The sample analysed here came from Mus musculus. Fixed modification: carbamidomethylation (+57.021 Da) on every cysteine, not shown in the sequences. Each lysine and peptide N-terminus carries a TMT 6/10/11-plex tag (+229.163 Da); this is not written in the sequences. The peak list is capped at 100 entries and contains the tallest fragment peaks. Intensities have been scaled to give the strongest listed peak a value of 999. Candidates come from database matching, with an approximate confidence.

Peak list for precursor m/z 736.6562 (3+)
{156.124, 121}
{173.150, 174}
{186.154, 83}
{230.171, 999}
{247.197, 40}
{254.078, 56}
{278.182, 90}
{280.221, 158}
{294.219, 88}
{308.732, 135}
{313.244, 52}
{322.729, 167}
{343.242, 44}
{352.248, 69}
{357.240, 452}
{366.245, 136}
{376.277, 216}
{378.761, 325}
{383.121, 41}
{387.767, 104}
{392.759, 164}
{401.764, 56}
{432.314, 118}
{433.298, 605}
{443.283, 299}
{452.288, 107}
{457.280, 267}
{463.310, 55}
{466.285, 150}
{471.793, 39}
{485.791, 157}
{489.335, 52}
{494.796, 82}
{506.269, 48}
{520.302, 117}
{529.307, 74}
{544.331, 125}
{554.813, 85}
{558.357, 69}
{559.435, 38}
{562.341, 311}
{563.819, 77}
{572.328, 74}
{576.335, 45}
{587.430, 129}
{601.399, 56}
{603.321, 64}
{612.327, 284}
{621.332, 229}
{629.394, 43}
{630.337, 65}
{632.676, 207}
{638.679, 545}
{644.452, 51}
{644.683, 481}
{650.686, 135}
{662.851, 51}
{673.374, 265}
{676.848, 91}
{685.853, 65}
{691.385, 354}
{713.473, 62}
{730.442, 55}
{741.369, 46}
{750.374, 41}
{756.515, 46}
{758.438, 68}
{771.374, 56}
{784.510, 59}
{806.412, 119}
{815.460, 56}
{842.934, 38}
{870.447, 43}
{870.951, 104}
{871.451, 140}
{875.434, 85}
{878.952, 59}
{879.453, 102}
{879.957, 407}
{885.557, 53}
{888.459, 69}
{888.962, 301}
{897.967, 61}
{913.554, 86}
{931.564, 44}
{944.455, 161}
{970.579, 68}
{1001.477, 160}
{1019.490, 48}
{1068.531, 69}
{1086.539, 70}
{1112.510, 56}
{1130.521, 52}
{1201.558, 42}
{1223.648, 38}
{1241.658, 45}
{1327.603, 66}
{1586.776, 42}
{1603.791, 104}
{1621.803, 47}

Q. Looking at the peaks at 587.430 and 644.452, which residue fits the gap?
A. A difference of 57.022 is observed; it matches glycine (G), residue mass 57.021.

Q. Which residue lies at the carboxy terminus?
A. Lysine (K).

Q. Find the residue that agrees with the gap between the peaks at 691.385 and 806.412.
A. It works out to 115.027, which fits aspartate (D) (residue mass 115.027).

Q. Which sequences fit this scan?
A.
  KGS(ph)AEGS(ph)S(ph)DEEGK [confident, 99%]

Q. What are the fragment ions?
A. whole tag (230.171) | b1^2 (294.219) | b2^2 (322.729) | b3-H3PO4^2 (357.240) | y1 (376.277) | b4-H3PO4^2 (392.759) | y2 (433.298) | b5-H3PO4^2 (457.280) | b6-H3PO4^2 (485.791) | b5^2 (506.269) | y3-H2O (544.331) | a1 (559.435) | y3 (562.341) | b1 (587.430) | b2 (644.452) | y4-H2O (673.374) | y4 (691.385) | b3-H3PO4 (713.473) | b4-H3PO4 (784.510) | y5 (806.412) | y6-H3PO4 (875.434) | b5-H3PO4 (913.554) | b6-H3PO4 (970.579)

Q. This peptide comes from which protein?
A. Hepatoma-derived growth factor (Hdgf, P51859), residues 126 to 138.